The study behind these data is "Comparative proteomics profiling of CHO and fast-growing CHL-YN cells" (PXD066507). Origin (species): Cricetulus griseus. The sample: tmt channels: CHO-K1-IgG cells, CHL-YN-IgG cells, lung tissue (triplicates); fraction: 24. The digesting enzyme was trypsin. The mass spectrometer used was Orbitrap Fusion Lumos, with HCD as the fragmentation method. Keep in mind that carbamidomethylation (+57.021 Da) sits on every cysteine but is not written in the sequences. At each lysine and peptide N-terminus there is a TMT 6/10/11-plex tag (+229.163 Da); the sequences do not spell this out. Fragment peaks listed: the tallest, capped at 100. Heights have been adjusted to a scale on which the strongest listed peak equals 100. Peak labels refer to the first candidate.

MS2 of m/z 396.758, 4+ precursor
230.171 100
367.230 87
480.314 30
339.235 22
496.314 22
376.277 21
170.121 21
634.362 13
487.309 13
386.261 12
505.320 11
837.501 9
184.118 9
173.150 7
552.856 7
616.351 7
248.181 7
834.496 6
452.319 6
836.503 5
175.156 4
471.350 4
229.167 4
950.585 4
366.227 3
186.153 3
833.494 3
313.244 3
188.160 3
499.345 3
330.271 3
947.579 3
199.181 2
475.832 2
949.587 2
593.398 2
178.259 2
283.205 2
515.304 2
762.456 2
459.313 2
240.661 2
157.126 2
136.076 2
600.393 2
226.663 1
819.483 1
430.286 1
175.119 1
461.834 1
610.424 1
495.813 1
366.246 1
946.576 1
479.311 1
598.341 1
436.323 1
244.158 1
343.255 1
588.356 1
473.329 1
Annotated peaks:
- 230.171: whole tag
- 367.230: b1
- 480.314: b2
- 339.235: a1
- 496.314: y4++
- 376.277: y1
- 634.362: y3
- 487.309: y2-H2O
- 505.320: y2
- 184.118: b1++
- 552.856: y5++
- 616.351: y3-H2O
- 452.319: a2
- 471.350: int(LK)
- 475.832: b4++
- 593.398: b3
- 240.661: b2++
- 600.393: y6-H2O++
- 244.158: y2-H2O++
Likeliest peptide: HLLKEEK
P(correct): 0.98
Modifications: only the fixed ones
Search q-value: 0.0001
Stretches of unproven order: none